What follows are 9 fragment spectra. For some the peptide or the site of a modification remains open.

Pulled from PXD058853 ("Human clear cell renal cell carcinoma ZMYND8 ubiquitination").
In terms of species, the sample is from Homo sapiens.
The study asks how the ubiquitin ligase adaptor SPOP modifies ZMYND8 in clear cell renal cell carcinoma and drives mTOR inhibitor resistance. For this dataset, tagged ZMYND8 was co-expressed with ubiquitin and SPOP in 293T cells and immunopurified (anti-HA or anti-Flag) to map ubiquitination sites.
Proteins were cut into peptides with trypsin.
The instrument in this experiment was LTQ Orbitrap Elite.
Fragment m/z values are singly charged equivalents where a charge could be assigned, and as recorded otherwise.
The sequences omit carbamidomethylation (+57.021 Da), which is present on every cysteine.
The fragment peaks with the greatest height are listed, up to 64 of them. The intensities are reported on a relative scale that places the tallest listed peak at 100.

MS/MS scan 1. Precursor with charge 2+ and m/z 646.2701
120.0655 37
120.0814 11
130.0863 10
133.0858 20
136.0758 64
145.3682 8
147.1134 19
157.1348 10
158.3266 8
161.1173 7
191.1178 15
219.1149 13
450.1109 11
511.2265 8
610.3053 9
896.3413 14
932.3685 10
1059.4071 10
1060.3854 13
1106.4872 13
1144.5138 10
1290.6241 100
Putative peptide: AFLDCCEYIT
Conf.: likely, 80%
Other possibilities: something unlisted (long shot, 20%)
Peak annotations:
m/z 120.07: y1
m/z 120.08: imm. F
m/z 136.08: imm. Y
m/z 191.12: a2
m/z 219.11: b2
m/z 450.11: int. CCE
m/z 896.34: b7
m/z 1059.41: b8

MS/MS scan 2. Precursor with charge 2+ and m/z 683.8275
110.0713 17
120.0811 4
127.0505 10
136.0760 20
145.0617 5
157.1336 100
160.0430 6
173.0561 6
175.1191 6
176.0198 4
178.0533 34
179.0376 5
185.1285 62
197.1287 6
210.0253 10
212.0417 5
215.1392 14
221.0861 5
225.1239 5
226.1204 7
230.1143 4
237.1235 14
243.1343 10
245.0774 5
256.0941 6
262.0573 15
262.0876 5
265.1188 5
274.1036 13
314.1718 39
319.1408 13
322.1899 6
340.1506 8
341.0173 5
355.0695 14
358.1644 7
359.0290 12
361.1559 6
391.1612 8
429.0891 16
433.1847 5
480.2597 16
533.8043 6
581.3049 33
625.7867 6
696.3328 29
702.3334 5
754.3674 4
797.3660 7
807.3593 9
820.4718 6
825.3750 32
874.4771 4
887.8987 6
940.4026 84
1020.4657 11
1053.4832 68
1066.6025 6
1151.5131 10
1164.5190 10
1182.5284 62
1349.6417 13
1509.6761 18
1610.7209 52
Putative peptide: AIELDEDTGTFR
Conf.: near certain, 99%
Mods: none
Calculated mass: 1365.6412 Da
Precursor error: -0.6 ppm
Explained intensity: 60%
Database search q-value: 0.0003
Protein: RNA-binding protein FXR1 (FXR1, P51114)
Protein positions: 252-263
Peak annotations:
m/z 120.08: imm. F
m/z 157.13: a2
m/z 175.12: y1
m/z 185.13: b2
m/z 215.14: int. IE-28
m/z 225.12: int. IE-18
m/z 243.13: int. IE
m/z 245.08: int. DE
m/z 256.09: int. DTG-18
m/z 274.10: int. DTG
m/z 314.17: b3
m/z 322.19: y2
m/z 340.15: int. ELD-18
m/z 358.16: int. ELD
m/z 480.26: y4
m/z 581.30: y5
m/z 696.33: y6
m/z 807.36: y7-18
m/z 825.38: y7
m/z 940.40: y8
m/z 1053.48: y9
m/z 1164.52: y10-18
m/z 1182.53: y10

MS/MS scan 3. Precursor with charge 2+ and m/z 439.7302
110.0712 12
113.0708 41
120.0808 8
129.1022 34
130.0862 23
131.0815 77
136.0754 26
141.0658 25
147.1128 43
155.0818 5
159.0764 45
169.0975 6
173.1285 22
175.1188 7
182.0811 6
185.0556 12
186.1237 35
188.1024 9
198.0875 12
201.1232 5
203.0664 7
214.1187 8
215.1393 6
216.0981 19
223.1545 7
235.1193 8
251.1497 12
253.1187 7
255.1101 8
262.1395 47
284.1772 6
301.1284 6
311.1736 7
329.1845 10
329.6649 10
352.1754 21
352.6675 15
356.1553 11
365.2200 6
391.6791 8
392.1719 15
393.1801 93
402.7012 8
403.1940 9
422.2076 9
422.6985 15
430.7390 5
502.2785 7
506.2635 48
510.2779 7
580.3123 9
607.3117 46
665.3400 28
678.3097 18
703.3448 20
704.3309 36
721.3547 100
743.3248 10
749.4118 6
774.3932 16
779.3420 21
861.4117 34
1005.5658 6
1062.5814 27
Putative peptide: NVYHAFK
Conf.: likely, 70%
Other possibilities: something unlisted (long shot, 30%)
Peak annotations:
m/z 110.07: imm. H
m/z 120.08: imm. F
m/z 129.10: y1-18
m/z 130.09: y1-17
m/z 136.08: imm. Y
m/z 147.11: y1
m/z 186.12: a2
m/z 214.12: b2
m/z 365.22: y3
m/z 502.28: y4
m/z 665.34: y5

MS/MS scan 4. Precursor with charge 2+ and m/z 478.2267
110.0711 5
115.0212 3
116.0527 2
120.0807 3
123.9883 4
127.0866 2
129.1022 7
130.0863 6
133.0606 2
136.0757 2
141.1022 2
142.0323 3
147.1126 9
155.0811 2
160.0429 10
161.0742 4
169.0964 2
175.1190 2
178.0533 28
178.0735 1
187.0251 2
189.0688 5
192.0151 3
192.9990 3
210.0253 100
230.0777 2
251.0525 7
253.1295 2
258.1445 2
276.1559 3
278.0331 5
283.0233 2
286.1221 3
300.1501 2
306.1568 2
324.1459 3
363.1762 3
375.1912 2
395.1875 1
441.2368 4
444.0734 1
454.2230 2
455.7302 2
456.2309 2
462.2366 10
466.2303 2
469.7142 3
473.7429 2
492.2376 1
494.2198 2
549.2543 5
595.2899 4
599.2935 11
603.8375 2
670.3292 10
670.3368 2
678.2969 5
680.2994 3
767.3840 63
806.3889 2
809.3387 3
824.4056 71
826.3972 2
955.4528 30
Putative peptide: MGPAHWEK
Conf.: near certain, 99%
Mods: none
Calculated mass: 954.4382 Da
Precursor error: +0.7 ppm
Explained intensity: 49%
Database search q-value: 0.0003
Protein: Protein FAM98A (FAM98A, Q8NCA5)
Protein positions: 196-203
Peak annotations:
m/z 110.07: imm. H
m/z 127.09: int. GP-28
m/z 129.10: y1-18
m/z 130.09: y1-17
m/z 141.10: int. PA-28
m/z 147.11: y1
m/z 155.08: int. GP
m/z 161.07: a2
m/z 169.10: int. PA
m/z 189.07: b2
m/z 258.14: y2-18
m/z 276.16: y2
m/z 286.12: b3
m/z 300.15: y4^2+
m/z 306.16: int. PAH
m/z 324.15: int. HW
m/z 363.18: int. GPAH
m/z 375.19: y6-18^2+
m/z 462.24: y3
m/z 469.71: precursor-17^2+
m/z 492.24: int. PAHW
m/z 494.22: b5
m/z 599.29: y4
m/z 670.33: y5
m/z 680.30: b6
m/z 767.38: y6
m/z 806.39: y7-18
m/z 809.34: b7
m/z 824.41: y7

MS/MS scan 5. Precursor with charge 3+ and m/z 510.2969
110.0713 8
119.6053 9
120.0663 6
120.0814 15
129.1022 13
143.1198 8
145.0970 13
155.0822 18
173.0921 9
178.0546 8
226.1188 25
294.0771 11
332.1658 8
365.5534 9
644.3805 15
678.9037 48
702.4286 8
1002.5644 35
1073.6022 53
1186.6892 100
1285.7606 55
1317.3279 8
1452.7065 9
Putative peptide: ATAVLAPWPRPPPR
Conf.: very likely, 90%
Mods: none
Calculated mass: 1527.8674 Da
Precursor error: +0.9 ppm
Explained intensity: 72%
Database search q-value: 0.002
Protein: RNA-binding protein with serine-rich domain 1 (RNPS1, Q15287)
Protein positions: 235-248
Peak annotations:
m/z 145.10: a2
m/z 155.08: b2-18
m/z 173.09: b2
m/z 226.12: b3-18
m/z 678.90: y12^2+
m/z 1002.56: y8
m/z 1073.60: y9
m/z 1186.69: y10
m/z 1285.76: y11

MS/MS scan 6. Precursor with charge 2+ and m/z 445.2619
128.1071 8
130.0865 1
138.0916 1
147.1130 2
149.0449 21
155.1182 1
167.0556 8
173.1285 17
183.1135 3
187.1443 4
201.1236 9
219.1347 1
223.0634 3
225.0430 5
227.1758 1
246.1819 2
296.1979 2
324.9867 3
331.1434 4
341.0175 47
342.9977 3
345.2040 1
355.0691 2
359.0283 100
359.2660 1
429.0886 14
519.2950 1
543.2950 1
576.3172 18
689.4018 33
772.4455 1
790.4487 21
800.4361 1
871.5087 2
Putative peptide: VTLGCLVK
Conf.: near certain, 99%
Mods: only the fixed ones
Calculated mass: 888.5103 Da
Precursor error: -1.2 ppm
Explained intensity: 34%
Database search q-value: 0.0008
Peak annotations:
m/z 130.09: y1-17
m/z 147.11: y1
m/z 173.13: a2
m/z 183.11: b2-18
m/z 201.12: b2
m/z 246.18: y2
m/z 296.20: b3-18
m/z 331.14: int. LGC
m/z 345.20: y6^2+
m/z 359.27: y3
m/z 519.30: y4
m/z 576.32: y5
m/z 689.40: y6
m/z 772.45: y7-18
m/z 790.45: y7

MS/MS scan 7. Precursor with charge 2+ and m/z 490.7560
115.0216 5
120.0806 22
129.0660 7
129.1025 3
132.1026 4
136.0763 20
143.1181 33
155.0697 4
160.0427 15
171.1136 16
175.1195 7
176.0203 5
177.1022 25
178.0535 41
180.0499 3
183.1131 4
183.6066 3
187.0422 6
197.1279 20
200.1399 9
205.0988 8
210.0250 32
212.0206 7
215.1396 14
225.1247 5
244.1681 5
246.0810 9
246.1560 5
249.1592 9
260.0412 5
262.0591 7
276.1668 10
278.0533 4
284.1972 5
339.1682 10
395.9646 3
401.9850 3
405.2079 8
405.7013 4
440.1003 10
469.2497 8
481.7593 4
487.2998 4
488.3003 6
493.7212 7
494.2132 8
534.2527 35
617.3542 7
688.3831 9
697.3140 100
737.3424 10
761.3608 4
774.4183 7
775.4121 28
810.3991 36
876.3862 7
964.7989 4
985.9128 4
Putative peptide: GLIYEETR
Conf.: near certain, 99%
Mods: none
Calculated mass: 979.4975 Da
Precursor error: -0.0 ppm
Explained intensity: 39%
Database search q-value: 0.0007
Peak annotations:
m/z 136.08: imm. Y
m/z 143.12: a2
m/z 171.11: b2
m/z 175.12: y1
m/z 276.17: y2
m/z 284.20: b3
m/z 405.21: y3
m/z 405.70: y6^2+
m/z 534.25: y4
m/z 697.31: y5
m/z 810.40: y6

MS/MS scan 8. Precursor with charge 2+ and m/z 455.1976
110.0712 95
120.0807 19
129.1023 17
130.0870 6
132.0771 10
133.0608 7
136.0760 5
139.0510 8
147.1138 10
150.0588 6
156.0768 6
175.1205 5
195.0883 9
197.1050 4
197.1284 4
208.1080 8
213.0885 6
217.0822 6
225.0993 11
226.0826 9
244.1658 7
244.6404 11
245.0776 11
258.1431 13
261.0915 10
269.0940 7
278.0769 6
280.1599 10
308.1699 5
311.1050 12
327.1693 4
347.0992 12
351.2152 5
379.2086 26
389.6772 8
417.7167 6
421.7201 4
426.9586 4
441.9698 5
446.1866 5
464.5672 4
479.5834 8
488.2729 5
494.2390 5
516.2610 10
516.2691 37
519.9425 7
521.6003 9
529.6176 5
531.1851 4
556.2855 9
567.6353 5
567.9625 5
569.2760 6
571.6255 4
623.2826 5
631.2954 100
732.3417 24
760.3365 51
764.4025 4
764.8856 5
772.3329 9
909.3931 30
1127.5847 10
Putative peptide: HGLAHDEM
Conf.: near certain, 99%
Mods: none
Calculated mass: 908.3811 Da
Precursor error: -0.4 ppm
Explained intensity: 56%
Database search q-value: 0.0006
Protein: Thyroid hormone receptor-associated protein 3 (THRAP3, Q9Y2W1)
Protein positions: 689-696
Peak annotations:
m/z 110.07: imm. H
m/z 150.06: y1
m/z 195.09: b2
m/z 217.08: int. DE-28
m/z 245.08: int. DE
m/z 261.09: y2-18
m/z 308.17: b3
m/z 351.22: a4
m/z 379.21: b4
m/z 446.19: precursor-18^2+
m/z 488.27: a5
m/z 516.27: b5
m/z 531.19: y4
m/z 631.30: b6
m/z 732.34: a7
m/z 760.34: b7
m/z 772.33: y7
m/z 909.39: precursor

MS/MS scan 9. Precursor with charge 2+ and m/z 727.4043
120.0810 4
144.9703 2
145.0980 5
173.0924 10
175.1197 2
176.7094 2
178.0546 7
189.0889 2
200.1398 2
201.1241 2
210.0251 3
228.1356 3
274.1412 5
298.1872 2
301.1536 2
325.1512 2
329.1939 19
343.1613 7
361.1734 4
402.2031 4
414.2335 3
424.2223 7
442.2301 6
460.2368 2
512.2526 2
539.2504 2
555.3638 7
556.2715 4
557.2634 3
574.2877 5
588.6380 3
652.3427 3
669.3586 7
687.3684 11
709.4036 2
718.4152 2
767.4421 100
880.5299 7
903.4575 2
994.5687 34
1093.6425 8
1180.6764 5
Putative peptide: TATSVNIPDLLPGR
Conf.: near certain, 99%
Mods: none
Calculated mass: 1452.7936 Da
Precursor error: +0.3 ppm
Explained intensity: 85%
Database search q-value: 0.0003
Protein: Fibronectin (FN1, P02751)
Protein positions: 771-784
Peak annotations:
m/z 145.10: a2
m/z 173.09: b2
m/z 175.12: y1
m/z 189.09: int. TS
m/z 200.14: int. NI-28
m/z 228.14: int. NI
m/z 274.14: b3
m/z 301.15: int. SVN
m/z 329.19: y3
m/z 343.16: b4-18
m/z 361.17: b4
m/z 402.20: int. TSVN
m/z 414.23: int. SVNI
m/z 442.23: b5-18
m/z 460.24: b5
m/z 555.36: y5
m/z 556.27: b6-18
m/z 557.26: b6-17
m/z 574.29: b6
m/z 669.36: b7-18
m/z 687.37: b7
m/z 767.44: y7
m/z 880.53: y8
m/z 994.57: y9
m/z 1093.64: y10
m/z 1180.68: y11